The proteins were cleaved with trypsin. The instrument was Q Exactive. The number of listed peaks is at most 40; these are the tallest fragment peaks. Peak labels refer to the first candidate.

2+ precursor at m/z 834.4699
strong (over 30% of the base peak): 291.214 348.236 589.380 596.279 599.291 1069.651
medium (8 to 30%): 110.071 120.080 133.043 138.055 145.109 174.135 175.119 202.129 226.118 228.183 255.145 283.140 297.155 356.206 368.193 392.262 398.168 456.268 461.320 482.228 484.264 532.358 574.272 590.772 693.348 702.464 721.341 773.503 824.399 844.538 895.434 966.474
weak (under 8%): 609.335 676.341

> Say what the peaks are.
mz,ion
291.214,y1 +K(+144.10)
348.236,y2 +G
461.320,y3 +L
532.358,y4 +A
589.380,y5 +G
702.464,y6 +L
773.503,y7 +A
844.538,y8 +A
1069.651,y10 +PQ
202.129,b1 +(+144.10)-G
356.206,b3 +PG
484.264,b4 +Q
599.291,b5 +D
824.399,b7 +PQ
895.434,b8 +A
966.474,b9 +A
174.135,a1
456.268,a4
226.118,internal PQ
283.140,internal PGQ
297.155,internal PQA
368.193,internal PQAA
398.168,internal PGQD
145.109,intact tag

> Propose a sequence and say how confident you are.
(+144.10)-GPGQDPQAALGALGK(+144.10) (confidence 99%)

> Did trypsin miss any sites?
The peptide contains none.

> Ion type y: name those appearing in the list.
y1, y2, y3, y4, y5, y6, y7, y8 and y10.

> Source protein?
Valine--tRNA ligase (Vars1, Q9Z1Q9), residues 123 to 137.

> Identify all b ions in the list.
b1, b3, b4, b5, b7, b8 and b9.